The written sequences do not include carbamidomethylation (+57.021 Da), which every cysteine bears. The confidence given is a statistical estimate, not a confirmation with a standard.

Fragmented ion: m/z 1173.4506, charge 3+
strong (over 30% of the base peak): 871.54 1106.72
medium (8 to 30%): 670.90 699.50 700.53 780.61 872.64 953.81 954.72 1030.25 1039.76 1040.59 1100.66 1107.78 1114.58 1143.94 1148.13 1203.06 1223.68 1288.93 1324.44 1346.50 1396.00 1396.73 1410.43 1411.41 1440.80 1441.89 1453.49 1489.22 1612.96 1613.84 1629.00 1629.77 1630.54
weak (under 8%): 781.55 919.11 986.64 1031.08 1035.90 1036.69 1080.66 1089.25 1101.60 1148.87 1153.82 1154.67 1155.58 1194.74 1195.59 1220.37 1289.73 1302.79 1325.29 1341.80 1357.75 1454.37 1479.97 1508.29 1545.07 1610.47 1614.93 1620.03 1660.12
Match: SNPDQADVDHDFVGDACDSDQ(+0.98)DQDGDGHQDSR
Posterior probability: 65%
Next best: SNPDQADVDHDFVGDACDSDQDQ(+0.98)DGDGHQDSR (10%)
Too few site-determining ions to place the modification firmly.
Labelled peaks for the first candidate: {"699.50": "y6", "700.53": "y6 isotope", "871.54": "y8", "872.64": "y8 isotope", "953.81": "y17++", "986.64": "y9", "1106.72": "y30+++", "1114.58": "y10", "1203.06": "b22++", "1288.93": "y23++", "1341.80": "b12", "1346.50": "y24++", "1396.00": "y25++", "1440.80": "b13", "1441.89": "b13 isotope", "1453.49": "y26++", "1489.22": "y27++"}

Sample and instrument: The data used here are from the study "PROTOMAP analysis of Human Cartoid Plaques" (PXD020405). This sample is of Homo sapiens origin. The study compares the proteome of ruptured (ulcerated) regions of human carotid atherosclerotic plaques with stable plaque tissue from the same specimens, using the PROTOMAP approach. Sample details: material: carotid atherosclerotic plaque tissue; clinical group: carotid atherosclerosis; method: SDS-PAGE in-gel tryptic digest, label-free LC-MS/MS; fraction: gel band 6. Digestion protease: trypsin. The data were collected using CID fragmentation. Fragment m/z values are accurate only to about 0.5.